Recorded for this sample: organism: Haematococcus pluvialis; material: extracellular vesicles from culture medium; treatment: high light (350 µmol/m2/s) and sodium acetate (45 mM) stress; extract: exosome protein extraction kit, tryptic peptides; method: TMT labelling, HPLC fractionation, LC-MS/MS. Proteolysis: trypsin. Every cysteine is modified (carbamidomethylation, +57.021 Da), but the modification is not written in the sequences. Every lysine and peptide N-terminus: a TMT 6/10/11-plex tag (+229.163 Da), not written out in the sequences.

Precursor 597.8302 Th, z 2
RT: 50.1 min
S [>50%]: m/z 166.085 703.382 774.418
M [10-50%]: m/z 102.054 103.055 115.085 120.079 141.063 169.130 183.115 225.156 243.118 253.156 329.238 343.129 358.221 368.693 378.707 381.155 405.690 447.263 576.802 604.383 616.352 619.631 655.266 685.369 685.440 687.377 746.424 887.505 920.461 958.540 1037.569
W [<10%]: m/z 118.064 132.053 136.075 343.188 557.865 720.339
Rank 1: ISDASALAAF
Assignment confidence: 0.99
Modifications: only the fixed ones
Calculated mass: 1193.6495 Da
Error: -3.0 ppm
Share of listed intensity explained: 52%
Protein: protein disulfide-isomerase (HaLaN_25898, A0A699ZX91)
Observed mass: 1193.646 Da
Assigned peaks:
m/z 774.42: b6
m/z 166.09: y1
m/z 703.38: b5
m/z 120.08: immonium F
m/z 685.37: b5-H2O
m/z 887.51: b7
m/z 616.35: b4
m/z 746.42: a6
m/z 958.54: b8